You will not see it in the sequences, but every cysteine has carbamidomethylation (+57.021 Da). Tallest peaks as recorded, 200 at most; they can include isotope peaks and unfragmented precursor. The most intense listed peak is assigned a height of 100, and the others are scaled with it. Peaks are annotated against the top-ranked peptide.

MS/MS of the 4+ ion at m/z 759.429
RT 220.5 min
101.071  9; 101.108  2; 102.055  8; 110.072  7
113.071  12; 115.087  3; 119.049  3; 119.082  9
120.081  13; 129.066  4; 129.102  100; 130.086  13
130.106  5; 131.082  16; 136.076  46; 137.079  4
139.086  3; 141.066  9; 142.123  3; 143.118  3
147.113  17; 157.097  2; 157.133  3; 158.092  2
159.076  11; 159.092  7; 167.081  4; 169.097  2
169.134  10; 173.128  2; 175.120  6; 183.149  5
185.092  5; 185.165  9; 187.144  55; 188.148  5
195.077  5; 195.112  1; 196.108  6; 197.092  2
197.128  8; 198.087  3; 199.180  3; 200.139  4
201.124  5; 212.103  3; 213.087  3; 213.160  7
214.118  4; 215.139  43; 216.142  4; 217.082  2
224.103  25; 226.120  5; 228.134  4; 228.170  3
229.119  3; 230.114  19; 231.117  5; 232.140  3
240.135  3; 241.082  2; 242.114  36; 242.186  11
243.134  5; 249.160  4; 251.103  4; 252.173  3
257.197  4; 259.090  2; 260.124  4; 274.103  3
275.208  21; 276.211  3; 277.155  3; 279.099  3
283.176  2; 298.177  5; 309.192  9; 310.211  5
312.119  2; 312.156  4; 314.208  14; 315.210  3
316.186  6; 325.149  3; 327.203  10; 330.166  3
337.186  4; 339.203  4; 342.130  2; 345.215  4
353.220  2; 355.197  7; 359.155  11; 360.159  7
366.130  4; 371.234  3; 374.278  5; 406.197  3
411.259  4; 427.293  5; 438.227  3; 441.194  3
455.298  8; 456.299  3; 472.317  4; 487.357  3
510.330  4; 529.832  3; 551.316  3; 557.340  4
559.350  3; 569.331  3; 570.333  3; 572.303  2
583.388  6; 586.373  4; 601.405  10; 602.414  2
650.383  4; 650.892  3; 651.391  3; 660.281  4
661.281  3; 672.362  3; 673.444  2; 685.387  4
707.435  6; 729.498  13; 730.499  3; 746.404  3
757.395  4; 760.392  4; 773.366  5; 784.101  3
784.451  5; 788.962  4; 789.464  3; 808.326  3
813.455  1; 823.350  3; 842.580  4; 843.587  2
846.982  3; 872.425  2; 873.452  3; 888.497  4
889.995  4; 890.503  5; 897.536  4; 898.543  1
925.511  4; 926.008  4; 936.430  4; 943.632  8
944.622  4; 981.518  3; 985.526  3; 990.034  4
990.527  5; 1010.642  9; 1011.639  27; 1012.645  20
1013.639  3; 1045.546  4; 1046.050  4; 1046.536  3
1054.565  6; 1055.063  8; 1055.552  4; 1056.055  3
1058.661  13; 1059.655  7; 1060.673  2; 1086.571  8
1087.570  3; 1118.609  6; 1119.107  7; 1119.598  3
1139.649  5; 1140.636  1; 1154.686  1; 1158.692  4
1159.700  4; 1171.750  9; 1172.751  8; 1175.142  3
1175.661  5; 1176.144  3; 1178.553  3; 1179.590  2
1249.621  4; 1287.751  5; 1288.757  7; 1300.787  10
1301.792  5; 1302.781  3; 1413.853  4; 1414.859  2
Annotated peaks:
129.102 → y1-H2O
136.076 → Y immonium
242.114 → b3-H2O
275.208 → y2
147.113 → y1
131.082 → a2
314.208 → int(TLV)
729.498 → y6
130.086 → y1-NH3
1058.661 → y9
159.076 → b2
327.203 → int(NLV)
601.405 → y5
1300.787 → y11
1171.750 → y10
141.066 → b2-H2O
455.298 → b9-H2O^2+
1055.063 → y18^2+ 13C
1172.751 → y10 13C
102.055 → E immonium
943.632 → y8
1119.107 → y19^2+ 13C
355.197 → b4-H2O
1059.655 → y9 13C
707.435 → y12^2+
1054.565 → y18^2+
1118.609 → y19^2+
316.186 → int(TTI)
130.106 → y1-H2O 13C
298.177 → int(TTI-H2O)
1301.792 → y11 13C
374.278 → y3
990.527 → y17^2+ 13C
427.293 → int(ITLV)
890.503 → y15^2+ 13C
926.008 → y16^2+ 13C
1046.050 → y18-H2O^2+ 13C
1413.853 → y12
788.962 → y13^2+
137.079 → Y immonium 13C
586.373 → y10^2+
366.130 → int(SDY)
1045.546 → y18-H2O^2+
472.317 → y8^2+
312.156 → int(LDT-H2O)
925.511 → y16^2+
257.197 → y2-H2O
260.124 → b3
842.580 → y7
990.034 → y17^2+
889.995 → y15^2+
1175.142 → y20^2+
672.362 → b13^2+
730.499 → y6 13C
981.518 → y17-NH3^2+
529.832 → y9^2+
274.103 → int(ASD)
276.211 → y2 13C
789.464 → y13^2+ 13C
569.331 → b6-H2O
1046.536 → b19^2+
406.197 → int(YLE)
487.357 → y4
330.166 → int(LDT)
315.210 → int(TLV) 13C
602.414 → y5 13C
843.587 → y7 13C
1414.859 → y12 13C
101.108 → K immonium
Top candidate: GTTITLVLKEEASDYLELDTIKNLVKK
Assignment confidence: 99%
Mods: none
Calculated mass: 3033.6849 Da
Explained intensity: 45%
Bonds covered: 22 of 26
Source protein: Endoplasmin (HSP90B1, P14625)
Residues: 244-270
Organism: Homo sapiens
Residues whose order the peaks leave open: G1-T2, I4-V7

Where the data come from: The sample was obtained from Homo sapiens. Sample conditions: material: peripheral blood mononuclear cells; treatment: inflammatory stimulation; extract: cytoplasmic protein fraction; method: Q Exactive, shotgun LC-MS/MS. The digesting enzyme was trypsin. Fragmentation technique: HCD.